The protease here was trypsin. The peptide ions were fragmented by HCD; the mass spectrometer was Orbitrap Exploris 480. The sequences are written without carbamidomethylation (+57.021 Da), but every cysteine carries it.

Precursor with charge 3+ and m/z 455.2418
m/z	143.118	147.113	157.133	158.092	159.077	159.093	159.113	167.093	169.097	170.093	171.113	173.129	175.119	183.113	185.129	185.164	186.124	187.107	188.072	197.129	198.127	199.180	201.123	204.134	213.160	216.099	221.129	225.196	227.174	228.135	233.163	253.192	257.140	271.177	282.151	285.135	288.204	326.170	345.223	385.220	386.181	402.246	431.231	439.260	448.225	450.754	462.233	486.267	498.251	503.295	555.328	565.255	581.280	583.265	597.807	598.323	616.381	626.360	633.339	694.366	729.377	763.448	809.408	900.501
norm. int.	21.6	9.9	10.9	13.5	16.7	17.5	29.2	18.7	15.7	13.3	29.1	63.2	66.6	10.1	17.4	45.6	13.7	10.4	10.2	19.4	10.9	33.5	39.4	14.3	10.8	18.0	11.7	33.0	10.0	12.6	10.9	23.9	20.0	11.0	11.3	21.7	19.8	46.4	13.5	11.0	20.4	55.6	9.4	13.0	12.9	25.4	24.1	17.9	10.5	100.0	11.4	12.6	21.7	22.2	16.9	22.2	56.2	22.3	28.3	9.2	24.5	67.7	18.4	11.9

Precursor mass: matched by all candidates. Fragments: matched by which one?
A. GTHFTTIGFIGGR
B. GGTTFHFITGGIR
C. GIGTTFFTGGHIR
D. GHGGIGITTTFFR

Best fit: B
Series b and y, matched ions: 3 for A, 10 for B, 4 for C and 1 for D.

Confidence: almost certain, 99%
Assignments:
m/z 175.119: y1
m/z 288.204: y2
m/z 345.223: y3
m/z 402.246: y4
m/z 503.295: y5
m/z 616.381: y6
m/z 763.448: y7
m/z 900.501: y8
m/z 450.754: y8^2
m/z 216.099: b3
m/z 158.092: y1-NH3
m/z 271.177: y2-NH3
m/z 385.220: y4-NH3
m/z 486.267: y5-NH3
m/z 583.265: b6-H2O
m/z 228.135: internal-GGI
m/z 386.181: internal-TFH